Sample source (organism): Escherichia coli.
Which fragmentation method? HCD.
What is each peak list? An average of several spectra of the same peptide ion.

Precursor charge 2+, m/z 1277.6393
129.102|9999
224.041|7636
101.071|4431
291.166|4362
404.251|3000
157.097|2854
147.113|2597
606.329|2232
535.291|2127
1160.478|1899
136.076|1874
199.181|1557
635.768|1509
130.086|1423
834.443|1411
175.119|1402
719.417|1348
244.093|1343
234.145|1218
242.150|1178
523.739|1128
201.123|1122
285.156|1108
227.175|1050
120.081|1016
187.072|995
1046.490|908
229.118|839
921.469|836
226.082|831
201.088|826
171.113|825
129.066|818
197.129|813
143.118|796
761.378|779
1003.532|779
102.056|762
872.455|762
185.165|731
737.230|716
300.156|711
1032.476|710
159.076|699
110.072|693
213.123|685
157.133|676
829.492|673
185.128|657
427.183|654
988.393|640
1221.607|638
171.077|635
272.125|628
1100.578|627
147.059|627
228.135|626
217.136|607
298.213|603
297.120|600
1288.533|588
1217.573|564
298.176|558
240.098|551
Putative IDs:
1. LLAEM[Oxidation]KTWTDKGVQCDLAMIGSK: likely, 80%
2. LLAEMKTW[Oxidation]TDKGVQCDLAMIGSK: long shot, 20%
The site of the modification is ambiguous.
Fragment matches under the best match:
y1 +K	147.113
y2 +S	234.145
y3 +G	291.166
y4 +I	404.251
y5 +M	535.291
y6 +A	606.329
y7 +L	719.417
y8 +D	834.443
y12	1221.607
b2 +LL	227.175
b3 +A	298.213
y1-H2O	129.102
y1-NH3	130.086
a2	199.181
int. GVQ	285.156
int. DLA	300.156
immonium Q	101.071
immonium E	102.056